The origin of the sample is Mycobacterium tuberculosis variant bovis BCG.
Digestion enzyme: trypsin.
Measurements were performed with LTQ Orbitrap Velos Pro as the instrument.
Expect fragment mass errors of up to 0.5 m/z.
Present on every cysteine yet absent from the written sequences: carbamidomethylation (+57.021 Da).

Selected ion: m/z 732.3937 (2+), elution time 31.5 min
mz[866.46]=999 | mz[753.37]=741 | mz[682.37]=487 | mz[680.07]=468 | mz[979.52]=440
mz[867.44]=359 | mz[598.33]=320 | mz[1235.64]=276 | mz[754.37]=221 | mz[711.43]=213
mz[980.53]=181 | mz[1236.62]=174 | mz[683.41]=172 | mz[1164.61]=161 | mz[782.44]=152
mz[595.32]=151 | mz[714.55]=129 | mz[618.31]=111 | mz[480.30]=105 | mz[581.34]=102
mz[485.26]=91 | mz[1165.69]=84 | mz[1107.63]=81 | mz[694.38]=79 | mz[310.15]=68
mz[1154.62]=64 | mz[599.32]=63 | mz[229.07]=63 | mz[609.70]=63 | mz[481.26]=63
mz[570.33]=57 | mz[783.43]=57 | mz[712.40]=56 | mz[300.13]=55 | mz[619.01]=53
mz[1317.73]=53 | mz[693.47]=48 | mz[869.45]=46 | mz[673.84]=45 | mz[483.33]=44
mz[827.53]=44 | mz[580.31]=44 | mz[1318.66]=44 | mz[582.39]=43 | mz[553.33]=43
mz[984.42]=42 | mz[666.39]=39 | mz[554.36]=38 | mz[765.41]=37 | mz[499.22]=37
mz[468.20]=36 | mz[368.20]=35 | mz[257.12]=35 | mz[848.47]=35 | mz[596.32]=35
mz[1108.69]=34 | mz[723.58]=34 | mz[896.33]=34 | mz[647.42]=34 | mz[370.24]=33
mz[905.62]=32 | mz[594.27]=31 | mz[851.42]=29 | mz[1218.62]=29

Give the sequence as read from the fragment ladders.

The precursor ion (m/z 732.3937, charge 2+) has a neutral mass of 1462.773 Da.

The y-ion series, read from the C-terminus, with a start of 19.018 (water plus a proton):
y2 310.15: +291.13 = a gap (could be C(+57.02) + M, or K/Q + Y, in either order)
y4 480.30: +170.15 = a gap (could be A + V, or G + L/I, in either order)
y5 595.32: +115.02 = D
y6 682.37: +87.05 = S
y7 753.37: +71.00 = A
y8 866.46: +113.09 = L/I
y9 979.52: +113.06 = L/I
y10 1107.63: +128.11 = K/Q
y11 1164.61: +56.98 = G
y12 1235.64: +71.03 = A
What remains between the final y ion and the whole peptide (MH+)? 228.14 = a gap (could be D + L/I, or E + V, or M + P, or N + N, in either order)

b fragments, read from the N-terminus, starting with one proton (1.007):
b2 229.07: +228.06 = a gap (could be D + L/I, or E + V, or M + P, or N + N, in either order)
b3 300.13: +71.06 = A
b5 485.26: +185.13 = a gap (could be A + N, or G + K/Q, in either order)
b6 598.33: +113.07 = L/I
b7 711.43: +113.10 = L/I
b8 782.44: +71.01 = A
b9 869.45: +87.01 = S
b10 984.42: +114.97 = D
b12 1154.62: +170.20 = a gap (could be A + V, or G + L/I, in either order)
b13 1317.73: +163.11 = Y
MH+ - H2O - last b ion: 128.04 = K/Q

Result: <gap 228.06>AG(K/Q)LLASD<gap 170.20>Y(K/Q), incomplete where a mass is shown. L = Leu or Ile.

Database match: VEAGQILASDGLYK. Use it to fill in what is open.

The gap of 228.06 is VE, calculated 228.111.
The gap of 170.20 is GL, calculated 170.106.
The whole peptide comes to 1462.767 Da, against 1462.773 measured.

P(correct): 0.99
Fragment assignments: b2 at 229.07; b3 at 300.13; y2 at 310.15; b5-NH3 at 468.20; y4 at 480.30; b5 at 485.26; a6 at 570.33; b6-H2O at 580.31; b6-NH3 at 581.34; b6-NH3 M+1 at 582.39; y5 at 595.32; y5 M+1 at 596.32; b6 at 598.33; b6 M+1 at 599.32; y12++ at 618.31; y6 at 682.37; y6 M+1 at 683.41; b7-H2O at 693.47; b7-NH3 at 694.38; b7 at 711.43; b7 M+1 at 712.40; parent-H2O++ at 723.58; y7 at 753.37; y7 M+1 at 754.37; b8-NH3 at 765.41; b8 at 782.44; b8 M+1 at 783.43; y8-H2O at 848.47; b9-H2O at 851.42; y8 at 866.46; y8 M+1 at 867.44; b9 at 869.45; y9 at 979.52; y9 M+1 at 980.53; b10 at 984.42; y10 at 1107.63; y10 M+1 at 1108.69; b12 at 1154.62; y11 at 1164.61; y11 M+1 at 1165.69; y12-NH3 at 1218.62; y12 at 1235.64; y12 M+1 at 1236.62; b13 at 1317.73; b13 M+1 at 1318.66